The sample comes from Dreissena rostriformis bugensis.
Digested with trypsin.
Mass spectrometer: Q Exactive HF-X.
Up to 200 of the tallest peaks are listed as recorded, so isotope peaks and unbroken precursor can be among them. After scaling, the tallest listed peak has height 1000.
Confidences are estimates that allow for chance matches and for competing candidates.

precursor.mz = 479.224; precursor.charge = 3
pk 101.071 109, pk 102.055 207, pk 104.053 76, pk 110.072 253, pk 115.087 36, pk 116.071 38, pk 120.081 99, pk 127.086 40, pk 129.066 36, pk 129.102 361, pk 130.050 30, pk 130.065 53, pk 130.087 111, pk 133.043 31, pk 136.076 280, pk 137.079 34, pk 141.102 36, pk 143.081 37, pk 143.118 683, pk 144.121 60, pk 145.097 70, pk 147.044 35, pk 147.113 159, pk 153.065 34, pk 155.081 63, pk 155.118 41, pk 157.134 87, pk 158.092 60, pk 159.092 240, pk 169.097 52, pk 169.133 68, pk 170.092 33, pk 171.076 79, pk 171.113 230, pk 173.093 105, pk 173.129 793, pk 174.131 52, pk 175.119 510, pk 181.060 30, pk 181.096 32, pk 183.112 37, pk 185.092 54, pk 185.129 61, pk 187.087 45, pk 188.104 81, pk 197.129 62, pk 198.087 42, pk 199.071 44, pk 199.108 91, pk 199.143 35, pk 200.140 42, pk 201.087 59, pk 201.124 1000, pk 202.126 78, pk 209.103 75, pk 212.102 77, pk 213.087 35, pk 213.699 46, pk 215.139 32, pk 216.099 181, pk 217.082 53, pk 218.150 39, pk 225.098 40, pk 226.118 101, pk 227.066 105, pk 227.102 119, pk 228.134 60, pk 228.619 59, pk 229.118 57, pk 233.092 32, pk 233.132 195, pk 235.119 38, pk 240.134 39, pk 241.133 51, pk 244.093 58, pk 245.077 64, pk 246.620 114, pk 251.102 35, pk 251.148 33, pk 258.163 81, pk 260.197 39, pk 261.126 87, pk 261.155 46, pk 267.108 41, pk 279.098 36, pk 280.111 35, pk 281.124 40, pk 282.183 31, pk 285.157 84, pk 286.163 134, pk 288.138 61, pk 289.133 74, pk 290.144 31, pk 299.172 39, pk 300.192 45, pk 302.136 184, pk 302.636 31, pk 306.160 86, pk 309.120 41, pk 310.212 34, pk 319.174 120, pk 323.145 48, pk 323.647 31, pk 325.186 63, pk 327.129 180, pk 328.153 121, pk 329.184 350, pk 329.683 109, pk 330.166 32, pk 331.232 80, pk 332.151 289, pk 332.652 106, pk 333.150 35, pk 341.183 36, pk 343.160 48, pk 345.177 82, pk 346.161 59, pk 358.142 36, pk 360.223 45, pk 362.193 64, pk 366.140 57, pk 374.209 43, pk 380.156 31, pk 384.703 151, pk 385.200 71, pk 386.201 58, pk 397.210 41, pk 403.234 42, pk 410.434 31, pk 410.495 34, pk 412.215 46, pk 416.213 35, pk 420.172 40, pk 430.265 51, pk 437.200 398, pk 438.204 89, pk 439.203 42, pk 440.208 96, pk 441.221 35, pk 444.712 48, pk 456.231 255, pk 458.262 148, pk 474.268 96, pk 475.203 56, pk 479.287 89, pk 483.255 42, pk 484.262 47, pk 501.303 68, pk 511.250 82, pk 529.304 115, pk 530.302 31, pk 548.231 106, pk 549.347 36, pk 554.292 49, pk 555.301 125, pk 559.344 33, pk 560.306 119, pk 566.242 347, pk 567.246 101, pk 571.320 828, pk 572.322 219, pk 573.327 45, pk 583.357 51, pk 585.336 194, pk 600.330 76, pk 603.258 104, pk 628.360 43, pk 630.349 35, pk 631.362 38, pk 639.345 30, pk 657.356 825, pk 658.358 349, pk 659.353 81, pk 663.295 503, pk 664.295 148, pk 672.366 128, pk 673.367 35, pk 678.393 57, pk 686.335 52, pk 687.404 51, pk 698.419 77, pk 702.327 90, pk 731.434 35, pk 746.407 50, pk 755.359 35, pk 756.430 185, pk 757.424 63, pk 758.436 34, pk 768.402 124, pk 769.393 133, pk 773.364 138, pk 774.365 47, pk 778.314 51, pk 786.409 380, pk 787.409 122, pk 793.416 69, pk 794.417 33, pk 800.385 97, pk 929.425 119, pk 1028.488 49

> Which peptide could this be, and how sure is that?
KTDIAEDPEMMR (prob. 99%)

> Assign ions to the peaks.
102.055,imm(E)
104.053,imm(M)
158.092,y1-NH3
173.093,b3++
175.119,y1
289.133,y2-NH3
306.160,y2
323.145,y5-H2O++
323.647,y5-H2O++ isotope
328.153,b3-NH3
332.151,y5++
332.652,y5++ isotope
333.150,y5++ 2nd isotope
345.177,b3
420.172,y3-NH3
430.265,a4
437.200,y3
438.204,y3 isotope
458.262,b4
501.303,a5
529.304,b5
530.302,b5 isotope
548.231,y4-H2O
566.242,y4
567.246,y4 isotope
663.295,y5
664.295,y5 isotope
755.359,b7-H2O
773.364,b7
774.365,b7 isotope
Probably mixed in: GINTPALDR, 2+, precursor 478.76. Ions: b2 171.113, b3 285.157, y2 290.144, b4 386.201, y4 474.268, b5 483.255, b6 554.292, y5 571.320, y6 672.366, y7 786.409